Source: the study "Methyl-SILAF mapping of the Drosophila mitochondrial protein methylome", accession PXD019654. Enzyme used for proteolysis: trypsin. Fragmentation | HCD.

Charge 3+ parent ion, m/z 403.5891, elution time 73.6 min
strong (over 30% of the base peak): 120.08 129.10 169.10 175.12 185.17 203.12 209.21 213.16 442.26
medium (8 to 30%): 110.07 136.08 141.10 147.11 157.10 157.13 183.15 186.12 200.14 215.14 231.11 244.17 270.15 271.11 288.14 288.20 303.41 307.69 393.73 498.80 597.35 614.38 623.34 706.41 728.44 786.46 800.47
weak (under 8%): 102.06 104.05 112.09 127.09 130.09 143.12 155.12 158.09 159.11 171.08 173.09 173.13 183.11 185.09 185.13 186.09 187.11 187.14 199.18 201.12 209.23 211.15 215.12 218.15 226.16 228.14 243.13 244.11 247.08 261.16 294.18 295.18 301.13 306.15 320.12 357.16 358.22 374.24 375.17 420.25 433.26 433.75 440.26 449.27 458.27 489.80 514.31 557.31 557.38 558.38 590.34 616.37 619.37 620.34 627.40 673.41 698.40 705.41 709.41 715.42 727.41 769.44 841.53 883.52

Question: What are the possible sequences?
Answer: VIIPATPSVRR 99%

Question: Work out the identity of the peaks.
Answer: {"175.12": "y1", "614.38": "y5", "307.69": "y5^2", "715.42": "y6", "358.22": "y6^2", "786.46": "y7", "393.73": "y7^2", "883.52": "y8", "442.26": "y8^2", "295.18": "y8^3", "498.80": "y9^2", "213.16": "b2", "158.09": "y1-NH3", "597.35": "y5-NH3", "698.40": "y6-NH3", "769.44": "y7-NH3", "433.26": "y8-H2O^2", "433.75": "y8-NH3^2", "489.80": "y9-H2O^2", "185.17": "a2", "270.15": "internal PAT", "440.26": "internal PSVR", "112.09": "immonium R-NH3"}